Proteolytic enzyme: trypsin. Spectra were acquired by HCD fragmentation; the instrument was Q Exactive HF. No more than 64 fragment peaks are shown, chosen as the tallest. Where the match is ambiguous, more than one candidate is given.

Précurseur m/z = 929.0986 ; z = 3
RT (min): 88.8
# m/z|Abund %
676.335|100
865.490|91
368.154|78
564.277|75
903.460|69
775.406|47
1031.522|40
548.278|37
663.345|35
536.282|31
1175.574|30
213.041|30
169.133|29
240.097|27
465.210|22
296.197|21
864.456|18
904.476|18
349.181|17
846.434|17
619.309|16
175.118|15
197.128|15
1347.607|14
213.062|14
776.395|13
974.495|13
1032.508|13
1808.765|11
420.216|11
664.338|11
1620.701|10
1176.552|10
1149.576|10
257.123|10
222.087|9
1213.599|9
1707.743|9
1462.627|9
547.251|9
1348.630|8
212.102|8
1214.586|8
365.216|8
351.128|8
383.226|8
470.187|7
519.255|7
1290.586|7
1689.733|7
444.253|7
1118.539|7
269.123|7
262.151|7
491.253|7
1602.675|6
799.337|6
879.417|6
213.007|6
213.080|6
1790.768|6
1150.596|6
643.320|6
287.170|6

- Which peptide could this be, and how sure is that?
    [-17.0265]-QQQPVVSAGVTSGTDGDGSGAGAVGAGAASSR, probability 0.99

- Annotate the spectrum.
  169.133 is int. PV-CO; 175.118 is y1; 197.128 is int. PV; 212.102 is a2; 222.087 is b2-H2O; 240.097 is b2; 257.123 is int. QQ; 262.151 is y2; 296.197 is int. PVV; 349.181 is y3; 351.128 is b3-NH3; 368.154 is b3; 383.226 is int. PVVS; 420.216 is y4; 465.210 is b4; 491.253 is y5; 536.282 is a5; 547.251 is b5-NH3; 548.278 is y6; 564.277 is b5; 619.309 is y7; 663.345 is b6; 676.335 is y8; 775.406 is y9; 846.434 is y10; 903.460 is y11; 974.495 is y12; 1031.522 is y13; 1118.539 is y14; 1175.574 is y15; 1290.586 is y16; 1347.607 is y17; 1462.627 is y18; 1602.675 is y20-H2O; 1620.701 is y20; 1689.733 is y21-H2O; 1707.743 is y21; 1790.768 is y22-H2O; 1808.765 is y22

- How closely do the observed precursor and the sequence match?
  The expected m/z is 929.1043, making the error -6.1 ppm.

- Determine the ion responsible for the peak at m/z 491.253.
  m/z 491.253, ion y5, the last 5 residues (AASSR), charge 1+.

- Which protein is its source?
  HMA domain-containing protein (CHLRE_10g424775v5, A0A2K3D9E7), residues 1064 to 1095.

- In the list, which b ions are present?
  b2, b3, b4, b5 and b6.